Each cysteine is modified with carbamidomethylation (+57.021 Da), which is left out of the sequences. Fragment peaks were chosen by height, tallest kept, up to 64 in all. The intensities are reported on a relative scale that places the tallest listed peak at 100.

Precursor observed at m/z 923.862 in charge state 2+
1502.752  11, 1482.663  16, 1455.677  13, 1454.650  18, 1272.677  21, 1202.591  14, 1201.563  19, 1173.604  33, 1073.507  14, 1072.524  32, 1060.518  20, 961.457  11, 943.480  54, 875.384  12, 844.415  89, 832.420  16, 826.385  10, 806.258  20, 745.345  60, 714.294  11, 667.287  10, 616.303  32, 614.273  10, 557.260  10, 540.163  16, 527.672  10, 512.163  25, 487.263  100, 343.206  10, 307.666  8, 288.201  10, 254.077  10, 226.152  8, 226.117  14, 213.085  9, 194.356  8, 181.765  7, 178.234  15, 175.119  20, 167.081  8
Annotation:
175.119  y1
487.263  y4
616.303  y5
745.345  y6
844.415  y7
943.480  y8
1072.524  y9
1201.563  y10
806.258  b7-H3PO4
226.117  internal PQ
Proposed peptide: VPS[Phospho]S[Phospho]DEEVVEEPQSR
Assignment confidence: very strong
Modifications: phosphorylation on S3 and phosphorylation on S4
Monoisotopic mass: 1845.7071 Da
Share of listed intensity explained: 53%
Bonds covered: 8 of 14
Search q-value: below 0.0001
From protein: 182 kDa tankyrase-1-binding protein (Tnks1bp1, P58871)
Position in protein: 1609-1623
Taxon: Mus musculus
Stretches of unproven order: V1-D5, P12-S14

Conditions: The sample material stems from Mus musculus. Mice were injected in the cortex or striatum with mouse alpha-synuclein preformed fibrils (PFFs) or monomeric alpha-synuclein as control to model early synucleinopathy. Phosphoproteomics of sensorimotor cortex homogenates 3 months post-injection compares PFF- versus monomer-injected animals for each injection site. Sample details: strain: C57; material: sensorimotor cortex homogenate; treatment: alpha-synuclein preformed fibrils; time: 3 months post-injection; extract: phosphopeptide enrichment (PolyMAC). The digesting enzyme was trypsin. The spectra come from Orbitrap Fusion Lumos, and fragmentation was by HCD.